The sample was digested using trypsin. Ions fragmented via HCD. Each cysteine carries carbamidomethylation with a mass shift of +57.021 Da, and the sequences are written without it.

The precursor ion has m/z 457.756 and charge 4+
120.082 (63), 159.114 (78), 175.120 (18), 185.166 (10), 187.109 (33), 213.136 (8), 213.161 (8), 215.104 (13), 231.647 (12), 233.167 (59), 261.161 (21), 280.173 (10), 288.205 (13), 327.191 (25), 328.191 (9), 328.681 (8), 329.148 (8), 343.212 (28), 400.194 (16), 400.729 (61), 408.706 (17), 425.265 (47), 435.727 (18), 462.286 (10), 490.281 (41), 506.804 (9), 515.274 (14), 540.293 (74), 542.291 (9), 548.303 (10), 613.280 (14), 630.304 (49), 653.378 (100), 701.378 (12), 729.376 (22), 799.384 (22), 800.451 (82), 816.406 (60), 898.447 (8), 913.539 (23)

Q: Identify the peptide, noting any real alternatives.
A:
* SVRFPNDVLFLDHIR, 0.99

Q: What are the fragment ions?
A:
- 120.08: F immonium
- 159.11: a2
- 175.12: y1
- 185.17: VL-CO internal
- 187.11: b2
- 213.14: y3 2+
- 213.16: VL internal
- 215.10: DV internal
- 233.17: LF-CO internal
- 261.16: LF internal
- 288.21: y2
- 327.19: y5 2+
- 328.19: DVL internal
- 329.15: NDV internal
- 343.21: b3
- 400.19: b7-NH3 2+
- 400.73: y6 2+
- 408.71: b7 2+
- 425.27: y3
- 462.29: a4
- 490.28: b4
- 506.80: y8 2+
- 515.27: RFPN internal
- 540.29: y4
- 653.38: y5
- 701.38: b6
- 799.38: b7-NH3
- 800.45: y6
- 816.41: b7
- 898.45: b8-NH3
- 913.54: y7

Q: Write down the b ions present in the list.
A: b2, b3, b4, b6 and b7.

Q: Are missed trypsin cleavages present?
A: Number missed: 1, directly after R3.

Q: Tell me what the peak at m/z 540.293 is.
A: You are looking at y4 at m/z 540.293, which corresponds to the last 4 residues (DHIR), charge 1+.